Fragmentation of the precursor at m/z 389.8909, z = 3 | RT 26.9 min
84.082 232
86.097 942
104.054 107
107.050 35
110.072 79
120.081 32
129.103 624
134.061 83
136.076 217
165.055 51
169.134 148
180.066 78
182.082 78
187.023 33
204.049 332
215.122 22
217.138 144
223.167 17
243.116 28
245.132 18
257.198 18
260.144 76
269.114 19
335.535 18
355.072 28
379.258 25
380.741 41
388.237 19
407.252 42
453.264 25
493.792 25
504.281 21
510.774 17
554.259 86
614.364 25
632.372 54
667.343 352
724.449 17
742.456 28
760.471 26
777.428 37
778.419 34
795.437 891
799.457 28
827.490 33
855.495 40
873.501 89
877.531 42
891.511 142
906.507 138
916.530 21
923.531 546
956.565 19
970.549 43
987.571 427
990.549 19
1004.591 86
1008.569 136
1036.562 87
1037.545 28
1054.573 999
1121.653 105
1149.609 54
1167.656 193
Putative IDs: {"IMKKIRESY": "near certain"}
Modified residues: none | Elemental formula: C52H90N14O14S | Calculated monoisotopic mass: 1166.6482 Da | Intensity explained: 62% | Bond coverage: 7 of 8 | Protein match: Insulin-like growth factor 2 mRNA-binding protein 3 (IGF2BP3, O00425) | Protein positions: 343-351 | Organism: Homo sapiens | Order not shown by the fragments: R6-E7
Peak identities:
84.082 232 imm(K-17)
86.097 942 imm(L/I)
104.054 107 imm(M)
107.050 35 n/a
110.072 79 n/a
120.081 32 n/a
129.103 624 n/a
134.061 83 n/a
136.076 217 imm(Y)
165.055 51 n/a
169.134 148 n/a
180.066 78 n/a
182.082 78 y1
187.023 33 n/a
204.049 332 n/a
215.122 22 n/a
217.138 144 a2
223.167 17 n/a
243.116 28 n/a
245.132 18 b2
257.198 18 internal KK
260.144 76 internal MK
269.114 19 y2
335.535 18 n/a
355.072 28 n/a
379.258 25 n/a
380.741 41 n/a
388.237 19 internal MKK
407.252 42 n/a
453.264 25 y7-18^2
493.792 25 b8^2
504.281 21 n/a
510.774 17 n/a
554.259 86 y4
614.364 25 n/a
632.372 54 n/a
667.343 352 y5
724.449 17 n/a
742.456 28 n/a
760.471 26 n/a
777.428 37 y6-18
778.419 34 n/a
795.437 891 y6
799.457 28 n/a
827.490 33 n/a
855.495 40 n/a
873.501 89 n/a
877.531 42 n/a
891.511 142 n/a
906.507 138 y7-17
916.530 21 n/a
923.531 546 y7
956.565 19 n/a
970.549 43 n/a
987.571 427 n/a
990.549 19 n/a
1004.591 86 n/a
1008.569 136 n/a
1036.562 87 y8-18
1037.545 28 y8-17
1054.573 999 y8
1121.653 105 n/a
1149.609 54 n/a
1167.656 193 prec

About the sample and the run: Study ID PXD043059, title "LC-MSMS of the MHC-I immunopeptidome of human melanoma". The biological material was derived from Homo sapiens. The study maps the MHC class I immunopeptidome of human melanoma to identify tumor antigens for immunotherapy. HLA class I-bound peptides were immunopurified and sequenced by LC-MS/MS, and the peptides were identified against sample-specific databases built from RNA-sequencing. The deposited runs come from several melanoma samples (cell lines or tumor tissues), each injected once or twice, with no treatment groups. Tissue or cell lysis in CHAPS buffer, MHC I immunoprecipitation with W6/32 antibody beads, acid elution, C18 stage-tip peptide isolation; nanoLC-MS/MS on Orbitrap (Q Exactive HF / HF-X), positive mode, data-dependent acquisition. Sample conditions: extract: MHC class I immunoprecipitated peptides. The workflow contained no protease digestion step.